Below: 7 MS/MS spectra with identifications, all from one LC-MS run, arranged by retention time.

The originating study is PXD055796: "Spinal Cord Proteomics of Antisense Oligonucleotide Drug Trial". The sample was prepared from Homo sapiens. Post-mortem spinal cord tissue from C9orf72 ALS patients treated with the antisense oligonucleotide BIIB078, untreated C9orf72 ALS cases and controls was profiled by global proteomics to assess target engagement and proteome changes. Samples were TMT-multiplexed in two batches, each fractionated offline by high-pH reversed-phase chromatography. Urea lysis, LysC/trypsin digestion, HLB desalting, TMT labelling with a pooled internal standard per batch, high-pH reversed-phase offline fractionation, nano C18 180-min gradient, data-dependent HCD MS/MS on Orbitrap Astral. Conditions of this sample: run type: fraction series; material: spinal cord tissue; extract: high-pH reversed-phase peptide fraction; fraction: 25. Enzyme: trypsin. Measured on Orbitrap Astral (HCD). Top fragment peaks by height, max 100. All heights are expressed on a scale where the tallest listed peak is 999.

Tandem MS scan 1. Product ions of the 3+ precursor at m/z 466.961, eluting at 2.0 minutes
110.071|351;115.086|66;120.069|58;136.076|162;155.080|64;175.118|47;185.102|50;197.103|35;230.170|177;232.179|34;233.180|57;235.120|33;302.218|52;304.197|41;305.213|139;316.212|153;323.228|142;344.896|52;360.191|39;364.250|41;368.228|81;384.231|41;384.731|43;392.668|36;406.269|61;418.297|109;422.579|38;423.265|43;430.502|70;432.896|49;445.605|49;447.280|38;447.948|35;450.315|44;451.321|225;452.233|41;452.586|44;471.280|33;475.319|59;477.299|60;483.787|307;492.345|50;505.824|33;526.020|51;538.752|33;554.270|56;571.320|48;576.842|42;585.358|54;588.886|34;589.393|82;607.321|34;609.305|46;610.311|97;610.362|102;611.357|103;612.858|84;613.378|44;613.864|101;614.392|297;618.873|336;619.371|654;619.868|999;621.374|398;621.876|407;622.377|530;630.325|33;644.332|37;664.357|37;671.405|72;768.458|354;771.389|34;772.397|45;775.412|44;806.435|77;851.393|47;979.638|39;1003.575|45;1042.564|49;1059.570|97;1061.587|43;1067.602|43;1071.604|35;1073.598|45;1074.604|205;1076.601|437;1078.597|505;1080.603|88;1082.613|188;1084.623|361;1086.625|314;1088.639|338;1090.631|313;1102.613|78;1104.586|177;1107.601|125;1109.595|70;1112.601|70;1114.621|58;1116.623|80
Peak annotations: [(136.076, "imm(Y)"), (305.213, "whole tag"), (316.212, "b3^2"), (384.731, "y4^2"), (418.297, "b1"), (451.321, "y1"), (475.319, "b2"), (671.405, "y3"), (768.458, "y4")]
What it could be:
  (+304.21)-IGRPGYK(+304.21) (prob. 0.90)
Bond coverage: 5 of 6 | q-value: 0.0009 | Observed mass: 1397.861 Da

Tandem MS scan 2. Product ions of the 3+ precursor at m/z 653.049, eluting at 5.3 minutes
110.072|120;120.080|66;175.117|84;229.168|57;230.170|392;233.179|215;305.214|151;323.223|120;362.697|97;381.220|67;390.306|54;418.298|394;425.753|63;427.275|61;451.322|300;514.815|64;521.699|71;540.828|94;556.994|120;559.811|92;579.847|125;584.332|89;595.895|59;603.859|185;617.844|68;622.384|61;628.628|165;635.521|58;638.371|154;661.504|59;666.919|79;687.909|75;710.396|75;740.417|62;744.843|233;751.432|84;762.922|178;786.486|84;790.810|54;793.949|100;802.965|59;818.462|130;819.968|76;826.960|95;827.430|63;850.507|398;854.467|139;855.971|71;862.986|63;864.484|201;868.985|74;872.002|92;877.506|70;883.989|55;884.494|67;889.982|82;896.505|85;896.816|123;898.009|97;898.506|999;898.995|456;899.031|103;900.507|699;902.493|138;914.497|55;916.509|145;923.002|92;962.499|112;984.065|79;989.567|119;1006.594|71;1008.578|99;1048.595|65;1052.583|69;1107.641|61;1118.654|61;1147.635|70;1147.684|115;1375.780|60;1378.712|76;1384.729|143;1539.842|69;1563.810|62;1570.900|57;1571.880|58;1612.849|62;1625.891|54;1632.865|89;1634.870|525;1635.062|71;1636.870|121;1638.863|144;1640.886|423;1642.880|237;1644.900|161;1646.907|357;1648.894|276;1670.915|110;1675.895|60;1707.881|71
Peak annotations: [(120.080, "imm(F)"), (305.214, "whole tag"), (390.306, "a1"), (418.298, "b1"), (425.753, "y5^2"), (451.322, "y1"), (603.859, "y8^2"), (622.384, "b3"), (710.396, "b10^2"), (751.432, "b4"), (850.507, "b5"), (989.567, "y6-NH3"), (1006.594, "y6"), (1107.641, "b7"), (1539.842, "y11")]
What it could be:
  (+304.21)-LFGEVTRPTNSK(+304.21) (prob. 0.90)
Bond coverage: 8 of 11 | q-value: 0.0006 | Observed mass: 1956.125 Da

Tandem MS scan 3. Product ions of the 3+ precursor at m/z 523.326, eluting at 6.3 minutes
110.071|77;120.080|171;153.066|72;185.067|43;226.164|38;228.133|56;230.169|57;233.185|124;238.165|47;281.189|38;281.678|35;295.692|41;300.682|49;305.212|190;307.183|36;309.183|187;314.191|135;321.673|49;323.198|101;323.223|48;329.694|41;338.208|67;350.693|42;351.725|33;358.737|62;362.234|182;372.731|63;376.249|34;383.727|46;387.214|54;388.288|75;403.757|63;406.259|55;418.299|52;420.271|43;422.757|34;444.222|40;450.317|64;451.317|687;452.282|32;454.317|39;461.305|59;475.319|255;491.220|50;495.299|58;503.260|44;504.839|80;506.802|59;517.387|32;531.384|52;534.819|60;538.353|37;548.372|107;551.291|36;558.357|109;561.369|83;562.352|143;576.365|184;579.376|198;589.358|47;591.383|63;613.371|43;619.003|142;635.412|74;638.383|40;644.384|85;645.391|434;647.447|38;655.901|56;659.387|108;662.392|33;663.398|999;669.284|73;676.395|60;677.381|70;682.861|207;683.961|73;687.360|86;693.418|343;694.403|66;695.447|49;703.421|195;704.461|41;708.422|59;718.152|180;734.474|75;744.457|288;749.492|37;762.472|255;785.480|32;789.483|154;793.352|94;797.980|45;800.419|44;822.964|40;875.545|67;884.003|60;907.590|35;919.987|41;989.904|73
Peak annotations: [(226.164, "y1^2"), (228.133, "int(IN)"), (281.678, "y2-NH3^2"), (305.212, "whole tag"), (362.234, "b1"), (403.757, "y4^2"), (451.317, "y1"), (475.319, "b2"), (548.372, "a3"), (558.357, "b3-H2O"), (561.369, "y2-H2O"), (562.352, "y2-NH3"), (576.365, "b3"), (579.376, "y2"), (645.391, "b4-H2O"), (663.398, "b4"), (676.395, "y3-NH3"), (693.418, "y3"), (734.474, "a5"), (744.457, "b5-H2O"), (762.472, "b5"), (789.483, "y4-NH3"), (875.545, "b6")]
What it could be:
  (+304.21)-GLTSVINQK(+304.21) (prob. 0.99)
Bond coverage: 8 of 8 | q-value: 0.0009 | Observed mass: 1566.956 Da

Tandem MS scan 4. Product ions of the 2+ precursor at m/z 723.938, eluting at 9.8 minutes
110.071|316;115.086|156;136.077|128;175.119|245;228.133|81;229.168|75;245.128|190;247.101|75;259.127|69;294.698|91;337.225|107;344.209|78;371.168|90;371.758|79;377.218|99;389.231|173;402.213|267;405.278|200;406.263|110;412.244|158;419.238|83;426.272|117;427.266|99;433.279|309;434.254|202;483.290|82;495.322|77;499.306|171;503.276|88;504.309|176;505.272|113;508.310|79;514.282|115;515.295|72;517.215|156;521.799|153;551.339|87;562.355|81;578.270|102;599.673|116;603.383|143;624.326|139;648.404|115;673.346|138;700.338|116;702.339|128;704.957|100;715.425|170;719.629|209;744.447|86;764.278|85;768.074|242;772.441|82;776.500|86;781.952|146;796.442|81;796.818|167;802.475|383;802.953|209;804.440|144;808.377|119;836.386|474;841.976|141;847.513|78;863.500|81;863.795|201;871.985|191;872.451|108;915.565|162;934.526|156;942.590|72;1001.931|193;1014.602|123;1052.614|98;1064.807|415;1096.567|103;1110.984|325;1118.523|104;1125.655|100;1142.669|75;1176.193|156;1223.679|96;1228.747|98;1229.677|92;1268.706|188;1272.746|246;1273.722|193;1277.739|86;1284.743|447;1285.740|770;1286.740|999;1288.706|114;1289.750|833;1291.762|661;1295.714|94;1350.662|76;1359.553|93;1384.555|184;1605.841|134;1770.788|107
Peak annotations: [(175.119, "y1"), (402.213, "y3-NH3"), (405.278, "a1"), (419.238, "y3"), (433.279, "b1"), (504.309, "b2"), (515.295, "y4-NH3"), (603.383, "b3"), (715.425, "prec-NH3^2"), (802.475, "b5"), (915.565, "b6"), (1014.602, "y9"), (1272.746, "b9")]
What it could be:
  (+304.21)-QAVAQILPFR (prob. 0.90)
Bond coverage: 7 of 9 | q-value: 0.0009 | Observed mass: 1445.861 Da

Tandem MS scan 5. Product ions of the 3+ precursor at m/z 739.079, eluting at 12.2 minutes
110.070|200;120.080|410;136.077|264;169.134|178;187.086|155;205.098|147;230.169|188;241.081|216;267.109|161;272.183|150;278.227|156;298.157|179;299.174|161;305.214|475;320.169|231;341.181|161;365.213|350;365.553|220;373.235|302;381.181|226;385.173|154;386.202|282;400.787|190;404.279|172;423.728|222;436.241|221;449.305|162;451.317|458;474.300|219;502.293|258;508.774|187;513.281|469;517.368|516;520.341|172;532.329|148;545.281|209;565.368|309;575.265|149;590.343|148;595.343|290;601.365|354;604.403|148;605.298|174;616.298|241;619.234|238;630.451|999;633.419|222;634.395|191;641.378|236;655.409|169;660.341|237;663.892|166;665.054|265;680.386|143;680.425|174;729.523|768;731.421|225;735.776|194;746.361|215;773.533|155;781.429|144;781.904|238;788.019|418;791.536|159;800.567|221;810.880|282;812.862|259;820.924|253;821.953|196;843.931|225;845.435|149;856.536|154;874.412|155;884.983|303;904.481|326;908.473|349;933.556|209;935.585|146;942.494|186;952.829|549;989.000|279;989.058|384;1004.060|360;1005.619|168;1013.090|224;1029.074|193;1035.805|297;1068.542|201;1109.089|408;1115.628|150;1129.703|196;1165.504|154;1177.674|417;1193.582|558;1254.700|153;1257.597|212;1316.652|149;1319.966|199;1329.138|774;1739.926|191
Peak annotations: [(305.214, "whole tag"), (451.317, "y1"), (517.368, "b2"), (565.368, "y2"), (630.451, "b3"), (680.386, "y3"), (729.523, "b4"), (781.429, "y4"), (800.567, "b5"), (1177.674, "b8")]
What it could be:
  (+304.21)-IVLVAM(+15.99)ETWATDNK(+304.21) (prob. 0.99)
Bond coverage: 9 of 13 | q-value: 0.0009 | Observed mass: 2214.215 Da

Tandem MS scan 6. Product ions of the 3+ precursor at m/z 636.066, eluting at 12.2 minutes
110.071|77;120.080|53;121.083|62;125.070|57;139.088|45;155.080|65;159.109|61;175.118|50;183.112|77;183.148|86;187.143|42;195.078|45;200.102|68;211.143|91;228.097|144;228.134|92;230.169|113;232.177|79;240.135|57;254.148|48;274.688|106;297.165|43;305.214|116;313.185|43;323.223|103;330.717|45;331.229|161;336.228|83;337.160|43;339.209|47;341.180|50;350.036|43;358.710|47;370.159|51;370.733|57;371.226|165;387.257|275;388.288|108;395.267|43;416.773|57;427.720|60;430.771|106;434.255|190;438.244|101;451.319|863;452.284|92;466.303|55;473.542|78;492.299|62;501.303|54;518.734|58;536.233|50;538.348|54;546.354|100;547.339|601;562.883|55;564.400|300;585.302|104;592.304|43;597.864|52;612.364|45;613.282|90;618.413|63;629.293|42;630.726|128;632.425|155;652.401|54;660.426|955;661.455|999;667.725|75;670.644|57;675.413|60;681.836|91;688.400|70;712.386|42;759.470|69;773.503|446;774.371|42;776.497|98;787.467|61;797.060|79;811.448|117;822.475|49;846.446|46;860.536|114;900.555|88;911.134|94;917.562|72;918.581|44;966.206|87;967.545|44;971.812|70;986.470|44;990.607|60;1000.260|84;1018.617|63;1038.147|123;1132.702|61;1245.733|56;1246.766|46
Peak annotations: [(183.148, "int(PI-CO)"), (211.143, "int(PI)"), (228.134, "int(LN)"), (305.214, "whole tag"), (331.229, "y3^2"), (371.226, "int(ILSG)"), (434.255, "b1"), (451.319, "y1"), (547.339, "b2"), (564.400, "y2"), (632.425, "a3"), (660.426, "b3"), (661.455, "y3"), (773.503, "b4"), (860.536, "b5"), (917.562, "b6"), (990.607, "a7"), (1018.617, "b7"), (1245.733, "b9"), (1246.766, "y9")]
What it could be:
  (+304.21)-ELILSGTLNPIK(+304.21) (prob. 0.99)
Bond coverage: 10 of 11 | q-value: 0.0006 | Observed mass: 1905.176 Da

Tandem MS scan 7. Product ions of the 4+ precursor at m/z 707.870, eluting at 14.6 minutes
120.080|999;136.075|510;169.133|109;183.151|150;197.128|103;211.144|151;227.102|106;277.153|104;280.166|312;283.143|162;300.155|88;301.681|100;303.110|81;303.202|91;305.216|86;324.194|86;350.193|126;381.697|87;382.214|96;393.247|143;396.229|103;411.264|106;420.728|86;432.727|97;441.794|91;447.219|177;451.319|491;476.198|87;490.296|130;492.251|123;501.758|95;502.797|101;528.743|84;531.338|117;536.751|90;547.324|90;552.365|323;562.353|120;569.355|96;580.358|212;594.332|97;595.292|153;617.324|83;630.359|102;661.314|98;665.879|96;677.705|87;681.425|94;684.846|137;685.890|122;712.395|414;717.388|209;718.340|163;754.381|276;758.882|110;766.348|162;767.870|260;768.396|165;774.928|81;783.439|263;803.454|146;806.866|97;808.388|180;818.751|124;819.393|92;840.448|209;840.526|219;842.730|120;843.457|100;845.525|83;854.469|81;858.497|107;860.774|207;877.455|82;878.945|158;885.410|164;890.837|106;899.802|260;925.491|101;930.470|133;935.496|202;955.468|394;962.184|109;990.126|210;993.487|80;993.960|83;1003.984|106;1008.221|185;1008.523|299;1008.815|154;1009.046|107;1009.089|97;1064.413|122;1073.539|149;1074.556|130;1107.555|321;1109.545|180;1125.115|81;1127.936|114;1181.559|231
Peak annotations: [(120.080, "imm(F)"), (136.075, "imm(Y)"), (300.155, "int(GEL)"), (303.110, "int(AAC(+57.02))"), (305.216, "whole tag"), (447.219, "int(FGEL)"), (451.319, "y1"), (490.296, "b2"), (547.324, "b3"), (552.365, "y2"), (630.359, "b4-H2O"), (712.395, "y3"), (783.439, "y4"), (808.388, "b5"), (854.469, "y5"), (955.468, "b6")]
What it could be:
  (+304.21)-GQGTC(+57.02)FYFGELPLSLAAC(+57.02)TK(+304.21) (prob. 0.90)
Bond coverage: 9 of 19 | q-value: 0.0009 | Observed mass: 2827.451 Da